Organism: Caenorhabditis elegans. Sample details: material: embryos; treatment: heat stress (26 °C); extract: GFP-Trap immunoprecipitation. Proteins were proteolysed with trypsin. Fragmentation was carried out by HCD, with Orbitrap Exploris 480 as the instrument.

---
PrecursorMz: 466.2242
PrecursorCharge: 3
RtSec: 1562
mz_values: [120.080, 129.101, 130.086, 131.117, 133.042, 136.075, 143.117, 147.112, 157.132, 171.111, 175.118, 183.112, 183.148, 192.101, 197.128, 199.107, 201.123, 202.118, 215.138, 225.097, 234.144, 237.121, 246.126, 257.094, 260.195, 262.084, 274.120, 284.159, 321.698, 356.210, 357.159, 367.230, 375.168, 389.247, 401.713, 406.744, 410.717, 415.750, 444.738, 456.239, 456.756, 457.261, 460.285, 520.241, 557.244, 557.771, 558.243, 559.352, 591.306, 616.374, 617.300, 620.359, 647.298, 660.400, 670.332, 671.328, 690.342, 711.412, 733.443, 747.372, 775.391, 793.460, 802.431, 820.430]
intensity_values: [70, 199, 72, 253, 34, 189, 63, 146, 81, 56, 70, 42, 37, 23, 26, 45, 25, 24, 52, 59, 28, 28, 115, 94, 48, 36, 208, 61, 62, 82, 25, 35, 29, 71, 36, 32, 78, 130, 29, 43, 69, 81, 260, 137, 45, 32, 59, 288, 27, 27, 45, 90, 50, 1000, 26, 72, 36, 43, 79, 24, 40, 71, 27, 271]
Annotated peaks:
y(1)+ +R	175.118
y(5)+	647.298
y(6)+ +K	775.391
y(7)++ +I	444.738
y(10)++ +TED	617.300
y(9)-H2O++	557.771
a(2)+	237.121
imm. Y	136.075
Suggested sequence: YTEDIKDDLER, 90%
Elemental formula: C59H93N15O24 | Calculated mass: 1395.6518 Da | Mass error: -0.7 ppm | Order taken from the database: T2-D4, D7-E10